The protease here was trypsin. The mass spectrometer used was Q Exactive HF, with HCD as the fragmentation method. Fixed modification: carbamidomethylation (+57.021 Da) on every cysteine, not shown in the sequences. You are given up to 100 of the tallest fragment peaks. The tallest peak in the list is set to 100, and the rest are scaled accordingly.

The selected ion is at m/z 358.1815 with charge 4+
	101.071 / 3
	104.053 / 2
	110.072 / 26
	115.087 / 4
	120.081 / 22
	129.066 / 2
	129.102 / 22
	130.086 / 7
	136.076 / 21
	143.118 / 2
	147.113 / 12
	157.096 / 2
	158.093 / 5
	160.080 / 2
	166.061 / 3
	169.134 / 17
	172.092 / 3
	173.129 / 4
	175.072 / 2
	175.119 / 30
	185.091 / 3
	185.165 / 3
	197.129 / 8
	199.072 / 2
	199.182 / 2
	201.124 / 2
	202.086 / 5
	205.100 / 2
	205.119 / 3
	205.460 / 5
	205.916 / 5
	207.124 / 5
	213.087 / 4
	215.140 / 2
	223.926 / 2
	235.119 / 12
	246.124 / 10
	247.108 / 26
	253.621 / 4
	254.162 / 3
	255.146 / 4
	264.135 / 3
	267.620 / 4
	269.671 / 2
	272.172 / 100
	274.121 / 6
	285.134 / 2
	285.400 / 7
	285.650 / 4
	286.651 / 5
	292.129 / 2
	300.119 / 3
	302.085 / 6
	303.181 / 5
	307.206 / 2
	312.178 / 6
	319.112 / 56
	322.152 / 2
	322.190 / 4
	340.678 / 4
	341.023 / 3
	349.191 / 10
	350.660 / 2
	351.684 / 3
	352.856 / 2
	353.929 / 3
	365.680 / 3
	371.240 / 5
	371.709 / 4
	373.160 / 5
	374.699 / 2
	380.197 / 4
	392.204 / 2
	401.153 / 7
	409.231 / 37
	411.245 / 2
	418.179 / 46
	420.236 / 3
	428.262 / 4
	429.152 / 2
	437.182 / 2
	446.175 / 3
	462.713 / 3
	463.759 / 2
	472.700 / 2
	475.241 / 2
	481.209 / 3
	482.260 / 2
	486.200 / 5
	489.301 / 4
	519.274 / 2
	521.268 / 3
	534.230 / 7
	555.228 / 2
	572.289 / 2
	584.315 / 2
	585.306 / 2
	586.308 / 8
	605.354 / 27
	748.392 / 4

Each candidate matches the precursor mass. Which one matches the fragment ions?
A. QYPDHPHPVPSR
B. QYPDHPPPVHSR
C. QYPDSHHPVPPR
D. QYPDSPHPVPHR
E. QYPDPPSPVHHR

QYPDSPHPVPHR, candidate D. Per candidate, the matched b and y ions number 5 for A, 5 for B, 7 for C, 11 for D and 6 for E.

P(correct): 99%
Fragment assignments:
409.23 y3
175.12 y1
605.35 y5
110.07 immonium H
136.08 immonium Y
534.23 int. PDSPH
285.40 y10⁴⁺
312.18 y2
274.12 b2-H2O
303.18 y5²⁺
486.20 b4-H2O
158.09 y1-NH3
285.65 y10⁴⁺ iso1
380.20 y10³⁺
371.71 y6²⁺
205.12 y3²⁺
264.14 a2
420.24 y7²⁺
300.12 int. PDS
521.27 y9²⁺
101.07 a1
292.13 b2
322.15 int. SPH
437.18 int. DSPH
392.20 y3-NH3